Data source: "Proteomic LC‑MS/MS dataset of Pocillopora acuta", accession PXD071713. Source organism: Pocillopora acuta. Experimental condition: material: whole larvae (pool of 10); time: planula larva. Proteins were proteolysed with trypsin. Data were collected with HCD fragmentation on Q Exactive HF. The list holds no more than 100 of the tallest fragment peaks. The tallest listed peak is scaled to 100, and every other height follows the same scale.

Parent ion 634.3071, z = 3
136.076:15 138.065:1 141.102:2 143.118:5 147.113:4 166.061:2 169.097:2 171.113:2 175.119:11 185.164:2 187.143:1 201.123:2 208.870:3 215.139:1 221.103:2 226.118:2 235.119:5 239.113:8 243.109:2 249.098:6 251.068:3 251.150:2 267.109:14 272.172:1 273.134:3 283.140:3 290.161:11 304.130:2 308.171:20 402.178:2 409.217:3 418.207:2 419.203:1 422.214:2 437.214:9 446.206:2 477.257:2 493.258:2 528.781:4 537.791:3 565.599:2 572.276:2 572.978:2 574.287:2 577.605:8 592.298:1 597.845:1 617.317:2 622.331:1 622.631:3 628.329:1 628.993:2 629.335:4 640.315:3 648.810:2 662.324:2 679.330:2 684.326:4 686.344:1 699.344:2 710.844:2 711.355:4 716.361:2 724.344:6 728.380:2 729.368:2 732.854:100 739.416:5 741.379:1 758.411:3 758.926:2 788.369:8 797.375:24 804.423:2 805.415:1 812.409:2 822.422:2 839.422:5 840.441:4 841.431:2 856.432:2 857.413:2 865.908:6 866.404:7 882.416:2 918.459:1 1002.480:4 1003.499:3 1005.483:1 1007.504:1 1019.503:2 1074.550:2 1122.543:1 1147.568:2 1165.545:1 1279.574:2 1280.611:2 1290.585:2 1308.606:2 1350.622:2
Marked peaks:
- y1, 175.119
- y5, 728.380
- y6, 856.432
- y7, 1019.503
- y9 2+, 648.810
- y10 2+, 684.326
- y11 2+, 732.854
- y12 2+, 797.375
- y13 2+, 865.908
- y13 3+, 577.605
- b2, 171.113
- b3, 308.171
- b4, 437.214
- b8, 882.416
- y3-NH3, 477.257
- y4-NH3, 640.315
- y5-NH3, 711.355
- y6-NH3, 839.422
- y7-NH3, 1002.480
- y8-NH3, 1165.545
- y9-NH3, 1279.574
- y10-NH3, 1350.622
- y11-NH3 2+, 724.344
- y12-H2O 2+, 788.369
- b3-H2O, 290.161
- b4-H2O, 419.203
- a2, 143.118
- a4, 409.217
- internal PA-CO, 141.102
- internal PA, 169.097
- internal HE-CO, 239.113
- internal HE-H2O, 249.098
- internal LH, 251.150
- internal HE, 267.109
- internal PAN, 283.140
- internal PANY, 446.206
- imm(Y), 136.076
- y13 2+ iso1, 866.404
Peptide candidates:
1) GLHEPANYYQAYYRR (confident, 99%)
Modified residues: none | Chemical formula: C87H121N25O24 | Error: -1.1 ppm | Intensity explained: 70% | Residues whose order the peaks leave open: G1-L2, N7-Y8, A11-R14